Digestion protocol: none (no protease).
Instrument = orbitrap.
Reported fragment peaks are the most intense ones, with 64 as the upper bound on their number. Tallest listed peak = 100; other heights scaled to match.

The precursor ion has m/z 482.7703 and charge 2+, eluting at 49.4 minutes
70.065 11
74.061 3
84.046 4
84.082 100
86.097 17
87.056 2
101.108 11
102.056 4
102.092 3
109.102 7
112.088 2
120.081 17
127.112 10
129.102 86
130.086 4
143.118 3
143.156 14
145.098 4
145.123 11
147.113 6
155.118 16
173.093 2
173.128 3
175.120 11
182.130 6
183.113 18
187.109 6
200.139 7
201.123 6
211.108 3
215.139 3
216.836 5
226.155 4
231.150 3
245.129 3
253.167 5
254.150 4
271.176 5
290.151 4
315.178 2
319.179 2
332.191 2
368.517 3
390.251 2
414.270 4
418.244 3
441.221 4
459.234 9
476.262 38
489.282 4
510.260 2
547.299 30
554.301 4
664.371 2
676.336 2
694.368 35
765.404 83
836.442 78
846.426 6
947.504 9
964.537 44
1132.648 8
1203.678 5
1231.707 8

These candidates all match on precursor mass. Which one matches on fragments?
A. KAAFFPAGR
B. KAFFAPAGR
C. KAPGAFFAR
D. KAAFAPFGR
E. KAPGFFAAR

KAAFAPFGR, choice D.

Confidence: 0.99
What each peak is: 70.065 P immonium, 84.082 K-NH3 immonium, 101.108 a1, 112.088 R-NH3 immonium, 120.081 F immonium, 175.120 y1, 182.130 b2-H2O, 183.113 b2-NH3, 200.139 b2, 245.129 internal-PF, 253.167 b3-H2O, 254.150 b3-NH3, 271.176 b3, 290.151 internal-AAF, 390.251 a4, 418.244 b4, 459.234 y4-NH3, 476.262 y4, 489.282 b5, 547.299 y5, 694.368 y6, 765.404 y7, 836.442 y8, 964.537 p